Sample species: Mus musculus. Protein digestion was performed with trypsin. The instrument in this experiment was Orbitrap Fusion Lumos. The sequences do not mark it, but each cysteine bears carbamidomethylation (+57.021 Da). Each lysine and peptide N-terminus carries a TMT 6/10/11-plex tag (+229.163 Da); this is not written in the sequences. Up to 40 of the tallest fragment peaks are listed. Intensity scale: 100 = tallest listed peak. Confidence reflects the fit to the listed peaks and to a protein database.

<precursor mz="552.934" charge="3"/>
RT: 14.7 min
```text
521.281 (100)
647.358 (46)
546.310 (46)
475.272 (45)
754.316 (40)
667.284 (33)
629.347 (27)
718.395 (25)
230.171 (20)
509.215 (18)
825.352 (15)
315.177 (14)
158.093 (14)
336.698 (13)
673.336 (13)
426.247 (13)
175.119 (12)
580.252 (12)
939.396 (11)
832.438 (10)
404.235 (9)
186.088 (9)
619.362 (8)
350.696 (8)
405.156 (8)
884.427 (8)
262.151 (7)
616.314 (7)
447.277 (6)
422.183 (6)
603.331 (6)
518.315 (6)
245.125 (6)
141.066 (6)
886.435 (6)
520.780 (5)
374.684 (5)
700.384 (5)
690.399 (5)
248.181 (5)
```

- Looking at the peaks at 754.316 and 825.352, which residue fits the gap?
  The spacing of 71.036 matches alanine (A), whose residue mass is 71.037.

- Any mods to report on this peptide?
  None.

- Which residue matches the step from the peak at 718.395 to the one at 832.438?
  The spacing of 114.043 matches asparagine (N), whose residue mass is 114.043.

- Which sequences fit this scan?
  SSAATANASSASCSR (near certain, 99%)

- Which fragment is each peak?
    647.358 b5
  546.310 b4
  475.272 b3
  754.316 y7
  667.284 y6
  629.347 b5-H2O
  718.395 b6
  230.171 cleaved tag
  509.215 y4
  825.352 y8
  158.093 y1-NH3
  175.119 y1
  580.252 y5
  939.396 y9
  832.438 b7
  404.235 b2
  186.088 int AN
  619.362 a5
  405.156 y3-NH3
  262.151 y2
  447.277 a3
  422.183 y3
  518.315 a4
  245.125 y2-NH3
  700.384 b6-H2O
  690.399 a6

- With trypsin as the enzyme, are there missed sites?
  It has none.